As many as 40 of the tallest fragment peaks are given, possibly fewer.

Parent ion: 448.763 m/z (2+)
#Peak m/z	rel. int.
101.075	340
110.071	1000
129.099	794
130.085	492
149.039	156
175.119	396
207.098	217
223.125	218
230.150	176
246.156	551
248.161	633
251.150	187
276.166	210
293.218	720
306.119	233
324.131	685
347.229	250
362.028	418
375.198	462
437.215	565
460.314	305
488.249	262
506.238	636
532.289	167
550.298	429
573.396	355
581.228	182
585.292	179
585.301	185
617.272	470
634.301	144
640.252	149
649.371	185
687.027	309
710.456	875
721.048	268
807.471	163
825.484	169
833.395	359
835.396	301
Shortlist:
- AN(deam)HIIVTK [99%]
Chemical formula: C40H69N11O12
Intensity explained: 46%
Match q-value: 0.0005
From protein: Vitellogenin (EOD39_12989, A0A662YPP2)
Order not fixed by the main ion series: T7-K8
Fragment annotation: 248.16 -> y_2, 347.23 -> y_3, 460.31 -> y_4, 573.40 -> y_5, 710.46 -> y_6, 825.48 -> y_7, 324.13 -> b_3, 437.22 -> b_4, 550.30 -> b_5, 649.37 -> b_6, 130.09 -> y_1-NH3, 230.15 -> y_2-H2O, 807.47 -> y_7-H2O, 306.12 -> b_3-H2O, 532.29 -> b_5-H2O, 251.15 -> internal HI, 110.07 -> imm. H

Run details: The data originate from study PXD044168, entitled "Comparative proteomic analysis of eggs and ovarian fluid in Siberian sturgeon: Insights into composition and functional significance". Source organism: Acipenser baerii. The proteins were cleaved with trypsin. Note that the instrument was Orbitrap Exploris 480.